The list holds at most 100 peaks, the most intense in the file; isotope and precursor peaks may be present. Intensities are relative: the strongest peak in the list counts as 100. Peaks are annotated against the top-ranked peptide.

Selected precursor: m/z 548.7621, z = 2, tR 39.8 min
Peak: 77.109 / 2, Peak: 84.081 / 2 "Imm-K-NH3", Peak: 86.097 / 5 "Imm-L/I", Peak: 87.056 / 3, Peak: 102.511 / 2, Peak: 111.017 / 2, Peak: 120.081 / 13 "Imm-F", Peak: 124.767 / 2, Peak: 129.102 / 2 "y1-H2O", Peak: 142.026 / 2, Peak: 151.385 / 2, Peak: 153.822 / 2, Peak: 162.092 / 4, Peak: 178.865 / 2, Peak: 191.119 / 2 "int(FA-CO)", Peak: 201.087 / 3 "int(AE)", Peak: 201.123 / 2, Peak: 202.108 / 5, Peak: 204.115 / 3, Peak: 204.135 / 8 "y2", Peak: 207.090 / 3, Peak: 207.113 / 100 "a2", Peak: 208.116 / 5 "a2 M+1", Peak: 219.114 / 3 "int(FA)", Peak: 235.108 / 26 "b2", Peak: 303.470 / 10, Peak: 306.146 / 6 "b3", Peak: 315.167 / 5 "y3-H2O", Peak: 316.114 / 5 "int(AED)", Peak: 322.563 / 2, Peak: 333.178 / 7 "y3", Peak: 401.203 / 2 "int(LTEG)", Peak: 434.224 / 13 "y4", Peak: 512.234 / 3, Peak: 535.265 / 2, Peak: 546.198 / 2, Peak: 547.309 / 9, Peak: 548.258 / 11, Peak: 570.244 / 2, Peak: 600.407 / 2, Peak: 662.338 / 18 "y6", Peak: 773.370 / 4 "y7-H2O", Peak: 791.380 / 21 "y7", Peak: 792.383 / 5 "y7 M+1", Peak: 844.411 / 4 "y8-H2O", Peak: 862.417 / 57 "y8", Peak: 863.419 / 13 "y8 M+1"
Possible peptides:
1) SFAEDLTEGK	99%
Calculated mass: 1095.5084 Da | Mass error: +1.1 ppm | Bonds covered: 6 of 9 | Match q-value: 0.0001 | Species: Drosophila melanogaster | Precursor neutral mass: 1095.510 Da | Residues the ladder does not order: S1-F2, D5-L6, G9-K10

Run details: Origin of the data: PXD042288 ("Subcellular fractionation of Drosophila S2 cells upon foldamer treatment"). The origin of the sample is Drosophila melanogaster. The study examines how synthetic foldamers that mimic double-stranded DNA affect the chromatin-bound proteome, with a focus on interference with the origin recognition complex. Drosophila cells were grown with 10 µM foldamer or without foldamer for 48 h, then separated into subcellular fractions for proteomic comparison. Sample conditions: material: cultured cells; medium: Schneider's Drosophila medium; time: 48 h. Cleaved with trypsin. Instrument used: Q Exactive HF. Fragmentation used: HCD.